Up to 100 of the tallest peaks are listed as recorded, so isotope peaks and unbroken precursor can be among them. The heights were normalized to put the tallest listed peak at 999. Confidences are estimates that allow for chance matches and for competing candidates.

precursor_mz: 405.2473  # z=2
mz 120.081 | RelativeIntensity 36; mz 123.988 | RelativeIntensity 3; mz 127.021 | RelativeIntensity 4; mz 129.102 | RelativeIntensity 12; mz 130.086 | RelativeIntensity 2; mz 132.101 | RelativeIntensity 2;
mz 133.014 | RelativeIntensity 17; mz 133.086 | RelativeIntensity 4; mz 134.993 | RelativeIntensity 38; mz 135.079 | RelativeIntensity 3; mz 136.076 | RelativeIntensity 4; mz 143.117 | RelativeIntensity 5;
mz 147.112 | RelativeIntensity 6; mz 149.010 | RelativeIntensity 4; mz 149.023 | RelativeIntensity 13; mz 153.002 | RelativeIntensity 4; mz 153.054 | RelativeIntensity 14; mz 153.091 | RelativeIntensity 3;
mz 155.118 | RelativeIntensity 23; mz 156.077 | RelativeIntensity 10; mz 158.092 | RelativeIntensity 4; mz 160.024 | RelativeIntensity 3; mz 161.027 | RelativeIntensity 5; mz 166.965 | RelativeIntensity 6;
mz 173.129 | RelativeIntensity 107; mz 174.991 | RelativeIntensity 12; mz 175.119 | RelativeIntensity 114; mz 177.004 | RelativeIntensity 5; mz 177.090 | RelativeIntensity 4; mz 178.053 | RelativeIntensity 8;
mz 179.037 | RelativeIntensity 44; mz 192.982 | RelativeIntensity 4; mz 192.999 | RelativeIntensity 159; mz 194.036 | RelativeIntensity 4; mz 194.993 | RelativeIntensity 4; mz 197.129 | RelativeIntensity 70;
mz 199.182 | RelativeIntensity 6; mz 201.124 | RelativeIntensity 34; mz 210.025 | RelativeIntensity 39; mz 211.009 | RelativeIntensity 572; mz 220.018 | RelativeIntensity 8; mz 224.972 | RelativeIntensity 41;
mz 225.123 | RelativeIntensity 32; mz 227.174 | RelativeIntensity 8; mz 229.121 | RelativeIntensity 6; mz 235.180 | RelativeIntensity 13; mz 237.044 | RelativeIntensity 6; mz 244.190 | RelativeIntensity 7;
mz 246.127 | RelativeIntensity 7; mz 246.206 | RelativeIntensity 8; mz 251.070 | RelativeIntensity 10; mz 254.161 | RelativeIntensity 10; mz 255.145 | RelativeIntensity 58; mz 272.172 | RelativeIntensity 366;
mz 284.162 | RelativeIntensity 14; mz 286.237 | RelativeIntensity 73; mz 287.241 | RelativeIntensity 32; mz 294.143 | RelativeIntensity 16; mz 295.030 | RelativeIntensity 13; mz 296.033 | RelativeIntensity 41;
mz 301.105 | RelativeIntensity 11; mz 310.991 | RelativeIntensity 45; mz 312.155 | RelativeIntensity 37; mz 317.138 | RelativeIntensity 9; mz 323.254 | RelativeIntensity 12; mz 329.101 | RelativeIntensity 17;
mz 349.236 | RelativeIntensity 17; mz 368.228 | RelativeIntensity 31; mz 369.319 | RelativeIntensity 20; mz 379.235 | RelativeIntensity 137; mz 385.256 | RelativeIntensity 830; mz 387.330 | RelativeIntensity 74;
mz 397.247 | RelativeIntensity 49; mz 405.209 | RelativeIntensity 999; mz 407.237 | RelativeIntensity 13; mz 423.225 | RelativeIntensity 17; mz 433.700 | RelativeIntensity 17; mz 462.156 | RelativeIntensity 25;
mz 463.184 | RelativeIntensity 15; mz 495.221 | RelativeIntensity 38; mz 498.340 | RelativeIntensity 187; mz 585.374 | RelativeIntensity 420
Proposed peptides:
#1 (-17.03)-QLSILPR: low
#2 (-17.03)-QLSLLPR: low
Neutral mass: 808.480 Da
Matched peaks (first sequence): 158.09 [y(1)-NH3], 173.13 [int LS-CO], 175.12 [y(1)], 197.13 [a(2)], 199.18 [int IL-CO], 201.12 [int LS], 225.12 [b(2)], 227.17 [int IL], 254.16 [y(2)-H2O], 255.15 [y(2)-NH3], 272.17 [y(2)], 284.16 [a(3)], 294.14 [b(3)-H2O], 312.16 [b(3)], 368.23 [y(3)-NH3], 385.26 [y(3)], 498.34 [y(4)], 585.37 [y(5)]

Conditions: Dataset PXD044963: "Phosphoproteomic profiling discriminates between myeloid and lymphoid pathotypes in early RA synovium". The biological source of the sample is Homo sapiens. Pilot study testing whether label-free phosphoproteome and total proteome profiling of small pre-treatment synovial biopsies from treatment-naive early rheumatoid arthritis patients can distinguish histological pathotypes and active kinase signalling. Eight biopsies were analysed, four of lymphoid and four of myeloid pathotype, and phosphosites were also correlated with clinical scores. Sample conditions: material: synovial tissue biopsy; clinical group: rheumatoid arthritis, lymphoid pathotype; treatment: none (treatment-naive); extract: total proteome. Digestion of the proteins employed trypsin. Acquisition instrument: Q Exactive.